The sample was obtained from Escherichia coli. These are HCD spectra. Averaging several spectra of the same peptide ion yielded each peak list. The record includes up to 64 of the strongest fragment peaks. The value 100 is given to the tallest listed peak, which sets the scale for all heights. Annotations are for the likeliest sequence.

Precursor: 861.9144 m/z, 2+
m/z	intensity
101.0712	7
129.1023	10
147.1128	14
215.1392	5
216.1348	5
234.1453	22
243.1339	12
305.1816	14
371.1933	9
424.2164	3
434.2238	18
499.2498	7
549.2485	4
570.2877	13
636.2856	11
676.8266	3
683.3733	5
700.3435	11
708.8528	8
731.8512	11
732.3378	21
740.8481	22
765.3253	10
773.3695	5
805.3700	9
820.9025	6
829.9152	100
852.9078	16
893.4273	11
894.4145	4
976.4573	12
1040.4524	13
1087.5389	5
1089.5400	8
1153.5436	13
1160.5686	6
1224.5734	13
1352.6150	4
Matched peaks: immonium Q 101.0712, y1-H2O 129.1023, y1 147.1128, a2 215.1392, y2-H2O 216.1348, y2 234.1453, b2 243.1339, y3 305.1816, b3 371.1933, y4 434.2238, b4 499.2498, y5 549.2485, b5 570.2877, y6 636.2856, y12++ 676.8266, b6 683.3733, y13-CH4SO++ 708.8528, y13-H2O++ 731.8512, y13-NH3++ 732.3378, y13++ 740.8481, y7 765.3253, y14-CH4SO++ 773.3695, y14++ 805.3700, p-CH4SO++ 829.9152, p-H2O++ 852.9078, y8 893.4273, y9-CH4SO 976.4573, y9 1040.4524, b9 1087.5389, y10-CH4SO 1089.5400, y10 1153.5436, y11-CH4SO 1160.5686, y11 1224.5734, y12 1352.6150
Proposed peptide: LEQQALM(+15.99)KESDEASK, 0.99
Calculated monoisotopic mass: 1721.8142 Da
Matched intensity: 95%
Source protein: Chaperone protein ClpB (clpB, P63284)
Stretches of unproven order: none